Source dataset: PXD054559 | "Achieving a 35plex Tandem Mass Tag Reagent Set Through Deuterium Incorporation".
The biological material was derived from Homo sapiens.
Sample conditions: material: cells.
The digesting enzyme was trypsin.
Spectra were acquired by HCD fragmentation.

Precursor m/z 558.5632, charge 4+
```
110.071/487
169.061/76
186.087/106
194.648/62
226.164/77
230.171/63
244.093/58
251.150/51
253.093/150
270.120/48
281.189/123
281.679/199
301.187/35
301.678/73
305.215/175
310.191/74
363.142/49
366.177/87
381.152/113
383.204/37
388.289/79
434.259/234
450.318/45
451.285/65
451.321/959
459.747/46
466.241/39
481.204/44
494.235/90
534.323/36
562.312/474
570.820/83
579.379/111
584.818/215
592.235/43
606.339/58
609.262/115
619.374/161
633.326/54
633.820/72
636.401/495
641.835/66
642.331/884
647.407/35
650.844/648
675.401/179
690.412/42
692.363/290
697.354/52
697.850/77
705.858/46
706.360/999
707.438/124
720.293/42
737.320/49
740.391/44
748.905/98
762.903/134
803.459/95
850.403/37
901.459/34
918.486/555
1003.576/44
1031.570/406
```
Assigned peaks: 451.321 (y(1) +K(+304.21)); 226.164 (y(1)^2+); 579.379 (y(2) +Q); 636.401 (y(3) +G); 707.438 (y(4) +A); 434.259 (b(1) +(+304.21)-E); 562.312 (b(2) +Q); 675.401 (b(3) +L); 803.459 (b(4) +Q); 918.486 (b(5) +D); 1031.570 (b(6) +L); 584.818 (b(7)^2+ +H); 642.331 (b(8)^2+ +D); 706.360 (b(9)^2+ +Q); 762.903 (b(10)^2+ +I); 281.679 (y(2)-NH3^2+); 619.374 (y(3)-NH3); 310.191 (y(3)-NH3^2+); 690.412 (y(4)-NH3); 901.459 (b(5)-NH3); 633.326 (b(8)-H2O^2+); 633.820 (b(8)-NH3^2+); 697.354 (b(9)-H2O^2+); 697.850 (b(9)-NH3^2+); 534.323 (a(2)); 647.407 (a(3)); 1003.576 (a(6)); 186.087 (internal-GQ); 244.093 (internal-QD); 251.150 (internal-LH); 253.093 (internal-HD); 366.177 (internal-DLH); 381.152 (internal-HDQ); 481.204 (internal-DLHD); 494.235 (internal-QDLH); 110.071 (H immonium); 305.215 (intact tag)
Hits:
1) (+304.21)-EQLQDLHDQIAGQK(+304.21) (prob. 0.99)
Calculated monoisotopic mass: 2230.2203 Da
Precursor mass error: +1.5 ppm
Matched intensity: 77%
Organism: Homo sapiens
Precursor neutral mass: 2230.224 Da